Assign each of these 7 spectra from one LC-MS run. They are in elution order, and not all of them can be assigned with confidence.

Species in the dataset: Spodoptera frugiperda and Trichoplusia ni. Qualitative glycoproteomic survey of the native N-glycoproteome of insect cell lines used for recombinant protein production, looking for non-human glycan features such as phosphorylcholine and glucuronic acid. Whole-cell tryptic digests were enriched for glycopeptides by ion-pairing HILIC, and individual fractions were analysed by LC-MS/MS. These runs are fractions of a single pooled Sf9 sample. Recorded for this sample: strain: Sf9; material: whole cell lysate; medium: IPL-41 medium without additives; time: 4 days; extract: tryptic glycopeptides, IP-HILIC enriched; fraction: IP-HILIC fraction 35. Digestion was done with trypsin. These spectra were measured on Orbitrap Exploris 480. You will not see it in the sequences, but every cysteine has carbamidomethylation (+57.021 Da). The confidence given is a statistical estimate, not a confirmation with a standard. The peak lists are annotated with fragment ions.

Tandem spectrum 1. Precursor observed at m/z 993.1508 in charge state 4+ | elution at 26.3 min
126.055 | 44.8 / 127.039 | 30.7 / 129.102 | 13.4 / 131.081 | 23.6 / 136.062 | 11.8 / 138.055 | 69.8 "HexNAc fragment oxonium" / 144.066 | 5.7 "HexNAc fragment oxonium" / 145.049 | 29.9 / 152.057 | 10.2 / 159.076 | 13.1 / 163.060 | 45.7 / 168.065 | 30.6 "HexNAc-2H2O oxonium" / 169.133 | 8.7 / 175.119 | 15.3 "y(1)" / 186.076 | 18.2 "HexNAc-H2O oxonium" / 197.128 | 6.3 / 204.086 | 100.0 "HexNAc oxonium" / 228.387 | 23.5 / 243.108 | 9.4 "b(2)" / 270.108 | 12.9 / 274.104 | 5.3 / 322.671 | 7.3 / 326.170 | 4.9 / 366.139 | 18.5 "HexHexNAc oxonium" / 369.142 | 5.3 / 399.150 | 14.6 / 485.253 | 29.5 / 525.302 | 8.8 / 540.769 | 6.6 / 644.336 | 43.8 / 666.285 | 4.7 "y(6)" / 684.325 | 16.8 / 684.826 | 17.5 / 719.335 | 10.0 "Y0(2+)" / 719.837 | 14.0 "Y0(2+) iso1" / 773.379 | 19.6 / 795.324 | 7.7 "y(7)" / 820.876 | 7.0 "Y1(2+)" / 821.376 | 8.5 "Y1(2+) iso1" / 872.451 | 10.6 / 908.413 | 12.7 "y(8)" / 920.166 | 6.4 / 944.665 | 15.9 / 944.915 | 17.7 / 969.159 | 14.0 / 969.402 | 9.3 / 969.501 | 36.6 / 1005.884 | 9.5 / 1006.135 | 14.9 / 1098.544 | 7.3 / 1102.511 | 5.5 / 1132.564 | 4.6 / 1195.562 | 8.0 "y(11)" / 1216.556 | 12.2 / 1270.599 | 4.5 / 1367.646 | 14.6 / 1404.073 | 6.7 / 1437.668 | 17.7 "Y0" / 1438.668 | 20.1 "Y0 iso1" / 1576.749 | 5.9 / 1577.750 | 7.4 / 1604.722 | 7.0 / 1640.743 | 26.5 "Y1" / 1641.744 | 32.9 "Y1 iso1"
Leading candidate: NQSSILEEAM[Oxidation]GSR carrying about 2530 Da of N-glycan of unsettled composition, taking the precursor as the M+2 isotope peak - 0.90

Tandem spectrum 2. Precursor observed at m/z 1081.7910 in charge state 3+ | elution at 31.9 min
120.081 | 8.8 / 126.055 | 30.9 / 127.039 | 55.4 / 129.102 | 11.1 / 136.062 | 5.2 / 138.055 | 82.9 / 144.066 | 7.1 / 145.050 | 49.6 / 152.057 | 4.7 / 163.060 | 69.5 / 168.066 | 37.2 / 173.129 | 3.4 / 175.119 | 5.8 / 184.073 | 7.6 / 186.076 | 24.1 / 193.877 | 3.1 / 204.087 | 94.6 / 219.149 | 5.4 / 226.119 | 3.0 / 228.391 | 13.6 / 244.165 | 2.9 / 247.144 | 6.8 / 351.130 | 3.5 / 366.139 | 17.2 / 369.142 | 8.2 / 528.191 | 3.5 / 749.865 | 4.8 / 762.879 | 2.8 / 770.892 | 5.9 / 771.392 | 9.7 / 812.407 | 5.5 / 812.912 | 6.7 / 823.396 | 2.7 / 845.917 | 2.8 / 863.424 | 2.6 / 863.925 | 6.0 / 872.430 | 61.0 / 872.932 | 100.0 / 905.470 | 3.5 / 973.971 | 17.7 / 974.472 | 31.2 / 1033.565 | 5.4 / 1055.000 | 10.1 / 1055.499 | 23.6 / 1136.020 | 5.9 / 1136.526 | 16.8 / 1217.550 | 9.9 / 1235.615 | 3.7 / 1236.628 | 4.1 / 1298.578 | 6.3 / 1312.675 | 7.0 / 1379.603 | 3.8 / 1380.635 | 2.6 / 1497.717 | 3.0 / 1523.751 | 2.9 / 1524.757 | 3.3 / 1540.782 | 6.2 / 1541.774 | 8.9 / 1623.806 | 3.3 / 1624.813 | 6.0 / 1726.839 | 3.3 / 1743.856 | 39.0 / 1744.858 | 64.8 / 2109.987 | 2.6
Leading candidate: none found

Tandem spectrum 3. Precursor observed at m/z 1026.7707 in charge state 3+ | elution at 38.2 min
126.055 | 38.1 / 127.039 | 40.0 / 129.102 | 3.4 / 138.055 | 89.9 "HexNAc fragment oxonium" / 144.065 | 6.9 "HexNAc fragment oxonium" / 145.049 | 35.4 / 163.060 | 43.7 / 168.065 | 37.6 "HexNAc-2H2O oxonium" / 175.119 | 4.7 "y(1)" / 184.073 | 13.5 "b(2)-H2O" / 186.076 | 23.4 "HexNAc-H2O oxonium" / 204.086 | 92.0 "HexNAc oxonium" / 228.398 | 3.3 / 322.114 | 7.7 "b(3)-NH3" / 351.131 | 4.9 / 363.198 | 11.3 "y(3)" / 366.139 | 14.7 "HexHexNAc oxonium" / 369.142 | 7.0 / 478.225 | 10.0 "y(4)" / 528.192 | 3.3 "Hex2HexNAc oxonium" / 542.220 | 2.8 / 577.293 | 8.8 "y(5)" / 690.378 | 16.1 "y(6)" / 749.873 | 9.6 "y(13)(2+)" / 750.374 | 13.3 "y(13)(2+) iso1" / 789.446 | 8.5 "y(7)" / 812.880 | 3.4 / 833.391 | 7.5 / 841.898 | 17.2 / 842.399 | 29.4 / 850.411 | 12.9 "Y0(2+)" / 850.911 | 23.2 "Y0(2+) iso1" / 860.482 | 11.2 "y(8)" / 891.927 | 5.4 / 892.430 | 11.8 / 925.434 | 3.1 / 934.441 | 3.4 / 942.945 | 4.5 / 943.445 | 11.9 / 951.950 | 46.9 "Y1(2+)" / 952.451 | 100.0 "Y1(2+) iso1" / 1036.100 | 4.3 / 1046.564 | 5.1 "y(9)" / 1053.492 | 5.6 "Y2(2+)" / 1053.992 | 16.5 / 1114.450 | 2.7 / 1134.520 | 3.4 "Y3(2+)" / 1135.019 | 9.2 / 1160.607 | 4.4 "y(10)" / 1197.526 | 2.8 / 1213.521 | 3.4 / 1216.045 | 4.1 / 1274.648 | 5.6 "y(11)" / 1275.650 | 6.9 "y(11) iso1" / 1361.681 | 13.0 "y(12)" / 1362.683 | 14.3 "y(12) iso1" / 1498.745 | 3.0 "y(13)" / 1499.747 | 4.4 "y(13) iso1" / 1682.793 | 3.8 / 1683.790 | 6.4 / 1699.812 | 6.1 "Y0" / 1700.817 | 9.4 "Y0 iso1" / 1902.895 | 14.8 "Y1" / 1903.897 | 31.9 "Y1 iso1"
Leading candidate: SN[Glycan:HexNAc2Hex6]HSNNWAVLVDTSR - 0.90
Chemical formula: C123H196N26O65
Share of listed intensity explained: 68%

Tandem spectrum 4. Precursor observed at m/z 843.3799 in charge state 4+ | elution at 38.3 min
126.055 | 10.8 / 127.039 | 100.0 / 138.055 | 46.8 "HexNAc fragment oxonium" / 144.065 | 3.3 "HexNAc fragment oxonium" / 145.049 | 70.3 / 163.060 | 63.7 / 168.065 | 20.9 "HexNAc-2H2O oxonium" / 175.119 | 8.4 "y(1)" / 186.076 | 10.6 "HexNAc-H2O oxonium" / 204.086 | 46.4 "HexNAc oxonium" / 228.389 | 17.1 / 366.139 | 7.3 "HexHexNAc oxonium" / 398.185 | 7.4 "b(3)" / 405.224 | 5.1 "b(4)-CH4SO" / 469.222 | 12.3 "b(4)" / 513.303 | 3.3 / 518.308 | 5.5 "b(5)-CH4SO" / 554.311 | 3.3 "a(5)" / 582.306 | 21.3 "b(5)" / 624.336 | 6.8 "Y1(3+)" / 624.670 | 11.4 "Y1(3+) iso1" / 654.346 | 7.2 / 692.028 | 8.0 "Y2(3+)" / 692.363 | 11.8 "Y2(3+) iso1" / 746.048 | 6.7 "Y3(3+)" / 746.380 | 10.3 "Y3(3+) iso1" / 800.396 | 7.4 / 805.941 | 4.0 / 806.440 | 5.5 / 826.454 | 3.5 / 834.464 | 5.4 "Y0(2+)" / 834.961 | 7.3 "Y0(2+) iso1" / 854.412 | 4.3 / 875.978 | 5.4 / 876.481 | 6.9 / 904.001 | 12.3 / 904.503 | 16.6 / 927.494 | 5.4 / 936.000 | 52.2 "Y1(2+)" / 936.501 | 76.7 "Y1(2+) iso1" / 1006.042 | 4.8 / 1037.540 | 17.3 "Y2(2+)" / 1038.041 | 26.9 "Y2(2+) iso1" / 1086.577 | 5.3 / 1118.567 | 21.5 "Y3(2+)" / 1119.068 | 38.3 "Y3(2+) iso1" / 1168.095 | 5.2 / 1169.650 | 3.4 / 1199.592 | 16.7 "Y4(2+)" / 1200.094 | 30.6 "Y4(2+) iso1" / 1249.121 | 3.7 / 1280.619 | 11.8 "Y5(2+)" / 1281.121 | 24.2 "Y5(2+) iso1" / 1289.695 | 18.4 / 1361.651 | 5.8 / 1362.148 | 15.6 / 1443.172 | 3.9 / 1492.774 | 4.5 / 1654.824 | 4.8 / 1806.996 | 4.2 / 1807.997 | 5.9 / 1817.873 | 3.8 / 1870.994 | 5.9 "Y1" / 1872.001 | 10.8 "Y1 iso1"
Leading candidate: M[Oxidation]LHALPHIN[Glycan:HexNAc2Hex8]VTLHR - 0.90
Chemical formula: C138H228N26O68S
Share of listed intensity explained: 58%

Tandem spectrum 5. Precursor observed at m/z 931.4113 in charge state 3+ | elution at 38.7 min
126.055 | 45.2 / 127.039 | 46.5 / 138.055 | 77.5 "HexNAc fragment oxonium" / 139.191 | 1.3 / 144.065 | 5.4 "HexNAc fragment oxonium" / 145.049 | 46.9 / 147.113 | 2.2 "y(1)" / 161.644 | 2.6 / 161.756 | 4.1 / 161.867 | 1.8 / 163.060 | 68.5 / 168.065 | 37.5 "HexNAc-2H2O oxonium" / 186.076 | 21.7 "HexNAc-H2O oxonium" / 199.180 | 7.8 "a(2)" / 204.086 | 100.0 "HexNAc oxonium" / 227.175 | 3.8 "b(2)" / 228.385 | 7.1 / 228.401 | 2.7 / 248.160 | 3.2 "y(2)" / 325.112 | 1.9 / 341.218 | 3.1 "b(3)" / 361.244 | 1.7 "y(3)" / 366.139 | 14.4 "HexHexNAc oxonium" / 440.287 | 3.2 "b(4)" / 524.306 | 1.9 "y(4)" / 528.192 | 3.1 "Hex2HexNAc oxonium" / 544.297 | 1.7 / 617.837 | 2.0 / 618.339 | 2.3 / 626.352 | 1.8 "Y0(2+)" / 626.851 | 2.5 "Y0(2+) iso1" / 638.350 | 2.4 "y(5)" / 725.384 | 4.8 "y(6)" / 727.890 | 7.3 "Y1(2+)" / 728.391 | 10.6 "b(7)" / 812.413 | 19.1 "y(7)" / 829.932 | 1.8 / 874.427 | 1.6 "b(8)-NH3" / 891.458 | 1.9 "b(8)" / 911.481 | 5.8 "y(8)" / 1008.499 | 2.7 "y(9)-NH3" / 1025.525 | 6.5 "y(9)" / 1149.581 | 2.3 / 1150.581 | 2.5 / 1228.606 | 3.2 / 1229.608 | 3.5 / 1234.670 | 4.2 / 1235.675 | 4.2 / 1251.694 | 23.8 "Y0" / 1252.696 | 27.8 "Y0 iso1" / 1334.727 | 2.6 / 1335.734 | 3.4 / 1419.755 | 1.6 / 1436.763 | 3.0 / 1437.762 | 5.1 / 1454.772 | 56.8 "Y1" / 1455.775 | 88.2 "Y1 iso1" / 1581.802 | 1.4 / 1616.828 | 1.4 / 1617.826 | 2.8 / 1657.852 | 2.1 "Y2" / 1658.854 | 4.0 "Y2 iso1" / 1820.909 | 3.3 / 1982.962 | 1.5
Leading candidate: LLN[Glycan:HexNAc2Hex7]VSSNYLTK - 0.90
Chemical formula: C114H190N16O63
Share of listed intensity explained: 66%

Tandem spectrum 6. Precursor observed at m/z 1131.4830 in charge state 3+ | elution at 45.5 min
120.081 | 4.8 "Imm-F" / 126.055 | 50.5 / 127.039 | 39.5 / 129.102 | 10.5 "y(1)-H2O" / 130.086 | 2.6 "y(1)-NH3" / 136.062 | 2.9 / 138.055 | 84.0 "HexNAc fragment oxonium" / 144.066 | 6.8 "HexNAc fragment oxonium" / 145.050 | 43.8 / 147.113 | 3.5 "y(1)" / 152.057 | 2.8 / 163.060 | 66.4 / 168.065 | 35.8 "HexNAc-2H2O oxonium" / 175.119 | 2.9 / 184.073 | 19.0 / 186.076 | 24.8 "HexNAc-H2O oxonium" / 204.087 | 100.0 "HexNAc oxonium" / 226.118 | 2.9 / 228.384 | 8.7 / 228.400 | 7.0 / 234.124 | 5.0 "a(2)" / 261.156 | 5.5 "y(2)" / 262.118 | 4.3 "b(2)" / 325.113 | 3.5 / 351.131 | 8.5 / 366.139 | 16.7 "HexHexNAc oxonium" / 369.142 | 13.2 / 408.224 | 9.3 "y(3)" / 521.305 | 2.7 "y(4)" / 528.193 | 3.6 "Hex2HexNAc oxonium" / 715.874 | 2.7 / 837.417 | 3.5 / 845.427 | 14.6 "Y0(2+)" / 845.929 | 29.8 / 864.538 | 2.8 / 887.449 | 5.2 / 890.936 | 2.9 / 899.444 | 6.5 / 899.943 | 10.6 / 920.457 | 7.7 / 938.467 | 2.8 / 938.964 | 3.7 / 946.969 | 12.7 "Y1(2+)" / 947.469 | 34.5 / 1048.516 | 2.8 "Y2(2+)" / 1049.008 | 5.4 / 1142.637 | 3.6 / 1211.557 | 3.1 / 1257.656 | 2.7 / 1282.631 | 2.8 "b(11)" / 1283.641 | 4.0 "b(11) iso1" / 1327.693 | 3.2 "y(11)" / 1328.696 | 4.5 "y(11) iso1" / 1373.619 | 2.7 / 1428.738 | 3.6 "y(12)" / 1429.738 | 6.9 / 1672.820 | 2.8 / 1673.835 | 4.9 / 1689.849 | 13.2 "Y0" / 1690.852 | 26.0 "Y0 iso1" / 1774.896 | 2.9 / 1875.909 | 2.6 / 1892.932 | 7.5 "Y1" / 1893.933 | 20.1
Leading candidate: N[Glycan:HexNAc2Hex8]FTADYDKTLIFNK - 0.90
Chemical formula: C142H222N20O74
Share of listed intensity explained: 48%

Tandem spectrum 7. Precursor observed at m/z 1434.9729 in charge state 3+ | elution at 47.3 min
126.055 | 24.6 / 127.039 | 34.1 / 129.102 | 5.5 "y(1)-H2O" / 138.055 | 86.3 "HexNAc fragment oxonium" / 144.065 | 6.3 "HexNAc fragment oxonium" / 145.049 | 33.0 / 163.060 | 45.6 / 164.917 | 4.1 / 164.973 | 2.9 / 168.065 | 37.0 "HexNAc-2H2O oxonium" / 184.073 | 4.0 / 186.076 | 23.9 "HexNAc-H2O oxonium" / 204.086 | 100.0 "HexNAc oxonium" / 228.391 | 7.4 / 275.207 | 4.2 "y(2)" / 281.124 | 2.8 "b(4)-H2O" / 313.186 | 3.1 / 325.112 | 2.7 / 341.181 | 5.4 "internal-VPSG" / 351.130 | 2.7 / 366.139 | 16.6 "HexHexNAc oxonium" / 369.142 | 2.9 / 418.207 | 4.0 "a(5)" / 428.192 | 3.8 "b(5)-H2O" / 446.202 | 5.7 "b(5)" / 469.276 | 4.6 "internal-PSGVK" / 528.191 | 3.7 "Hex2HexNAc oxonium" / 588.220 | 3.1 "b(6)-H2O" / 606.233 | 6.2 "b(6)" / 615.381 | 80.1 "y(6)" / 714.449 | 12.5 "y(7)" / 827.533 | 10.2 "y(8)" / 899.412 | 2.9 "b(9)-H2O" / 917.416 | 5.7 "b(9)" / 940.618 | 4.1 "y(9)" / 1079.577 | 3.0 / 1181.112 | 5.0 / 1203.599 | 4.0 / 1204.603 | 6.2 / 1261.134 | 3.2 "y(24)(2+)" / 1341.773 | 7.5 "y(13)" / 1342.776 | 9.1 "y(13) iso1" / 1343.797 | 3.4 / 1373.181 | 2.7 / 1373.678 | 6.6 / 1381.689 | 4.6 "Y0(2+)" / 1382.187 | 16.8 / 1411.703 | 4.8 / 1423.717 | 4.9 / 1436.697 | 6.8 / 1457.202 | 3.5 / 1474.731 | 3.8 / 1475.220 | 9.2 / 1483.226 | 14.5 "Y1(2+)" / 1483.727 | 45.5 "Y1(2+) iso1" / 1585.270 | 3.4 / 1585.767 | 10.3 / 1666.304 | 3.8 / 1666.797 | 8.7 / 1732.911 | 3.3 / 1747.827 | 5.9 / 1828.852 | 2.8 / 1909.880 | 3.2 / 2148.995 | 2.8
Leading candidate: SGPGFCPTIN[Glycan:HexNAc2Hex7]STSDGTNEILVPSGVKK - 0.90
Chemical formula: C176H288N34O87S
Share of listed intensity explained: 64%